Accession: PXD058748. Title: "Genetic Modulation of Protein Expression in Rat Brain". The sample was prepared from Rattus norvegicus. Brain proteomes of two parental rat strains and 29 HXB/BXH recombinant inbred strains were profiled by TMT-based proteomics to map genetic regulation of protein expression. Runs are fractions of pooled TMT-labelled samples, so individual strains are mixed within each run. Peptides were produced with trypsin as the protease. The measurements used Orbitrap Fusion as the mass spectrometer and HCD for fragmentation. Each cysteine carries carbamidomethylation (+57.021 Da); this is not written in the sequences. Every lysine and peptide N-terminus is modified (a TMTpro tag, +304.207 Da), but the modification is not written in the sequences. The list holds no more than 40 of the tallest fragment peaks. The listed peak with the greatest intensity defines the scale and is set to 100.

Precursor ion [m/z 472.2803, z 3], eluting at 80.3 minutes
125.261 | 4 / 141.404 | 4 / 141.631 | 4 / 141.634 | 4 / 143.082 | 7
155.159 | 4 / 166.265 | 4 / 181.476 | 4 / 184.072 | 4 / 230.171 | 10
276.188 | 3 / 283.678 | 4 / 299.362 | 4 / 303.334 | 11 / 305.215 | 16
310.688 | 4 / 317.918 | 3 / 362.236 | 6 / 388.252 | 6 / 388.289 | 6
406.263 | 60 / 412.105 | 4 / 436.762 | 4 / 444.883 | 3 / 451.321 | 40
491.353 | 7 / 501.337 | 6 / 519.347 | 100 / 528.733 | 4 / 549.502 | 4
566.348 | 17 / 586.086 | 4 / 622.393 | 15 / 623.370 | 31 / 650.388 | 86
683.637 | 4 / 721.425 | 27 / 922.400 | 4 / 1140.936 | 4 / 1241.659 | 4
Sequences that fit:
1. TLMAAGDK [confident, 99%]
Mods: only the fixed ones
Formula: C49[13C]14H109N11[15N]4O18S
Theoretical neutral mass: 1413.8147 Da
Intensity explained: 77%
Backbone bonds with an ion: 7 of 7
From protein: Parvalbumin alpha (Pvalb, P02625)
Location: 85-92
Organism: Rattus norvegicus
Precursor neutral mass: 1413.819 Da
Order not shown by the fragments: none
Assignments: [(143.082, "int AA"), (283.678, "y_2 2+"), (305.215, "tag ion"), (406.263, "b_1"), (451.321, "y_1"), (491.353, "a_2"), (501.337, "b_2-H2O"), (519.347, "b_2"), (566.348, "y_2"), (622.393, "a_3"), (623.370, "y_3"), (650.388, "b_3"), (721.425, "b_4")]